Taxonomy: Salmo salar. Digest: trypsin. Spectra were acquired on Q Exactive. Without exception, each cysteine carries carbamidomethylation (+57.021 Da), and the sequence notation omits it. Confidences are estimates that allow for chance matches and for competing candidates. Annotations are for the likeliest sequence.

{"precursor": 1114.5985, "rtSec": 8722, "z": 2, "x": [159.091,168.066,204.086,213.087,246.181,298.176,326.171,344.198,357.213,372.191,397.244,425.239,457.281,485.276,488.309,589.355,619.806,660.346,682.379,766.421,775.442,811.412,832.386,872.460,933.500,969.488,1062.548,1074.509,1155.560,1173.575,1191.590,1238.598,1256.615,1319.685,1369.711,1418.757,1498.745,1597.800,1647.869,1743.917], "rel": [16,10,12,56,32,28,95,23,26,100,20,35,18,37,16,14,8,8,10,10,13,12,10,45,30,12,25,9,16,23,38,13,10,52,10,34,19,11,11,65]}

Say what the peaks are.
246.18 -> y2 +VK | 488.31 -> y4 +LE | 589.36 -> y5 +T | 775.44 -> y6 +W | 933.50 -> y8 +GT | 1062.55 -> y9 +E | 1191.59 -> y10 +E | 1319.69 -> y11 +K | 660.35 -> y11++ | 1418.76 -> y12 +V | 766.42 -> y13++ +I | 1743.92 -> y15 +PD | 872.46 -> y15++ | 372.19 -> b3 +[-17.0265]-QFL | 485.28 -> b4 +L | 357.21 -> y3-H2O | 1173.58 -> y10-H2O | 811.41 -> b14-H2O++ | 344.20 -> a3 | 457.28 -> a4 | 213.09 -> int(PD) | 326.17 -> int(LPD) | 425.24 -> int(PDIV) | 682.38 -> int(PDIVKE) | 159.09 -> immonium W

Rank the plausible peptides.
[-17.0265]-QFLLPDIVKEEGTWTLEVK (confident, 99%)

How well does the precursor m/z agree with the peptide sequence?
The computed m/z is 1114.5961; the error is therefore +2.2 ppm.

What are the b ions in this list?
b3 and b4.

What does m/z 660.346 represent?
m/z 660.346 represents y11++, namely the last 11 residues (KEEGTWTLEVK), charge 2+.